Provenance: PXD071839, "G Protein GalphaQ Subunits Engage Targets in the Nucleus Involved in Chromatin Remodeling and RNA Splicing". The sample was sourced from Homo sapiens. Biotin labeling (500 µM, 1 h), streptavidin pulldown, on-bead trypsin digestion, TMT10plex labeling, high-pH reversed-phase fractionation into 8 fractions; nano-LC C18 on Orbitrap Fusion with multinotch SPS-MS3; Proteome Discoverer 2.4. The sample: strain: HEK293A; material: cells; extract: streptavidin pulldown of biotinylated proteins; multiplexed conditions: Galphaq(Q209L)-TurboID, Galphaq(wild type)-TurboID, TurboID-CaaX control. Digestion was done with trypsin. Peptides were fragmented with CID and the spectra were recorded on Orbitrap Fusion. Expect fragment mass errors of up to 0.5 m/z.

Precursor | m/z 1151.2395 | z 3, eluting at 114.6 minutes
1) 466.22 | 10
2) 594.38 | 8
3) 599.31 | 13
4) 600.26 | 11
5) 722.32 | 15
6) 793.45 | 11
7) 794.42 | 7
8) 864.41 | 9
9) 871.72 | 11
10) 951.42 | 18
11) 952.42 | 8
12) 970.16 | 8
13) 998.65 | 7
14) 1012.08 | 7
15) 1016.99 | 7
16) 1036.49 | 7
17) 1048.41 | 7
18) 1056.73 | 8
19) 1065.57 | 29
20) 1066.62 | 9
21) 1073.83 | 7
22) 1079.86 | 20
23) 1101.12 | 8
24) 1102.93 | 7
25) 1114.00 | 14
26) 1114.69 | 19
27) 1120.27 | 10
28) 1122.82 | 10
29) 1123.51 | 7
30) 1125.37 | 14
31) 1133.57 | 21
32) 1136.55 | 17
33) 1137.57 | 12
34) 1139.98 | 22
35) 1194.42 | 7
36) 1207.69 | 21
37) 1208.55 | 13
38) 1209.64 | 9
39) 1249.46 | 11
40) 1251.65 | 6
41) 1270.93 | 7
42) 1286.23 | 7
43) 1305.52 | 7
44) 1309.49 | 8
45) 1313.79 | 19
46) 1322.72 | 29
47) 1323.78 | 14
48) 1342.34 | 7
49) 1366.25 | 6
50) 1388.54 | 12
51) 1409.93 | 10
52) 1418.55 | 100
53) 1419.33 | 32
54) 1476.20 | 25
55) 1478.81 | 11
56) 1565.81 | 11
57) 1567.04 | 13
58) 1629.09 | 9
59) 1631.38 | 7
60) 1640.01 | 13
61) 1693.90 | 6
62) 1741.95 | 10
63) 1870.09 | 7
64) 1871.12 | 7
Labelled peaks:
466.22 y3
594.38 y4
599.31 b6-18
722.32 y5
793.45 y6
794.42 y6 13C
864.41 y7
951.42 y8
952.42 y8 13C
1048.41 y9-17
1056.73 b17-18^2+
1065.57 y9
1066.62 y9 13C
1079.86 y27^3+
1123.51 b18^2+
1136.55 y10
1137.57 y10 13C
1194.42 b20^2+
1207.69 y11
1208.55 y11 13C
1249.46 y20^2+
1305.52 y12-17
1322.72 y12
1323.78 y12 13C
1418.55 y23^2+
1476.20 y24^2+
1478.81 y14
1565.81 y15
1693.90 y16
1741.95 b13-17
1870.09 b14-17
1871.12 b14-17 13C
Top hit: QSGQTDPLQK[TMTpro]EELQSGVDAANSAAQQYQR
Confidence in the match: confident, 99%
Not ruled out: none close
Modified residues: a TMTpro tag on K10
Molecular formula: C137[13C]7H232N42[15N]2O54
Precursor mass error: +0.9 ppm
Intensity explained: 58%
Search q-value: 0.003